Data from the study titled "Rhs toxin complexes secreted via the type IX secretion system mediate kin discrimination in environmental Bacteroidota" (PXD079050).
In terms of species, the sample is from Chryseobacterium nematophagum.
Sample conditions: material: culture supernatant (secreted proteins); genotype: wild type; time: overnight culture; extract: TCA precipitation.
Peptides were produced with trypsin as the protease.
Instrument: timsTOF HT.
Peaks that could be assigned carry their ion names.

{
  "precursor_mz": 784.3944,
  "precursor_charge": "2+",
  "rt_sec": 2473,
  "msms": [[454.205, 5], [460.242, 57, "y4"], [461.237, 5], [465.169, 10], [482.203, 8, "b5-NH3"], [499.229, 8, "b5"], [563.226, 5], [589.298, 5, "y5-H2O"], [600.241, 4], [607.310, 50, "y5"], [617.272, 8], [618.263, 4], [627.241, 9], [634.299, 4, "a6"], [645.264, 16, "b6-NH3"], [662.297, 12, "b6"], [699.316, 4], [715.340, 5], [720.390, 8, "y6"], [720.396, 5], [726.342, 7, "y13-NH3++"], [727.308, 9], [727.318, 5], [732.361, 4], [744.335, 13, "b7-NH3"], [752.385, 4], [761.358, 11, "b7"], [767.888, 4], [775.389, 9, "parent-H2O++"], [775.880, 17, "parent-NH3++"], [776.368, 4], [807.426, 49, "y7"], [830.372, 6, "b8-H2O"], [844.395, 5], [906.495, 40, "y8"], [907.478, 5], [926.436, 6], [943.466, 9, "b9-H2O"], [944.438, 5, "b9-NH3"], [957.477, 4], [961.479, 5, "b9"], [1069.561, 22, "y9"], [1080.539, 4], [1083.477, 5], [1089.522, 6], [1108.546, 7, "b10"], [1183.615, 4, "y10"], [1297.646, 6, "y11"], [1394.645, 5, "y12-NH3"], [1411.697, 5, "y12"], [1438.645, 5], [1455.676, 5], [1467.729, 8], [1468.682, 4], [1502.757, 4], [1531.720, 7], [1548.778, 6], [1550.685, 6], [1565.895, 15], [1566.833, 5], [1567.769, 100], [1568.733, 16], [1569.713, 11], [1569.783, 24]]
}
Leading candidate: VGNNNYVSIFPESK, probability 0.99
Error: +4.1 ppm
Bonds covered: 9 of 13
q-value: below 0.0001
Observed mass: 1566.774 Da